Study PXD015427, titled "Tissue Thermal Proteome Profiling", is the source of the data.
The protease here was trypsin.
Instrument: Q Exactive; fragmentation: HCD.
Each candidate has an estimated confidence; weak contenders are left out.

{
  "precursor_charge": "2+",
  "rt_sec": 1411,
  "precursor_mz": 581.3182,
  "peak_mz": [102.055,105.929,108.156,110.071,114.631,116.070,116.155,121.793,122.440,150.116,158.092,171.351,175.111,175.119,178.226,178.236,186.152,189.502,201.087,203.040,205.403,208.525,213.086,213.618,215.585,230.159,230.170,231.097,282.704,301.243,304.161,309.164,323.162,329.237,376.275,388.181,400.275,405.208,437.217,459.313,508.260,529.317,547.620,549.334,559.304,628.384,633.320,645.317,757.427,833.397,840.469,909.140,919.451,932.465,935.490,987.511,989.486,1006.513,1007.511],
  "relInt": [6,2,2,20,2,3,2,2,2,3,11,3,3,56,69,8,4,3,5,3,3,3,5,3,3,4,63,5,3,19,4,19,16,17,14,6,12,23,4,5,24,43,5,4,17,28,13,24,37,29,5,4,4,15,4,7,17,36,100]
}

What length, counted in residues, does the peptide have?
The peptide has 8 residues.

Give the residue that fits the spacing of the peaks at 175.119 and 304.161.
Here the gap is 129.042, a match for glutamate (E) with its residue mass of 129.043.

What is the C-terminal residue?
That is arginine (R).

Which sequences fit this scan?
(+229.16)-VAEVETER (confident, 99%)

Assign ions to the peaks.
102.06 E immonium | 158.09 y1-NH3 | 175.12 y1 | 230.17 tag ion | 301.24 a1 | 304.16 y2 | 329.24 b1 | 388.18 y3-NH3 | 400.28 b2 | 405.21 y3 | 529.32 b3 | 628.38 b4 | 633.32 y5 | 757.43 b5 | 833.40 y7 | 840.47 b6-H2O | 987.51 b7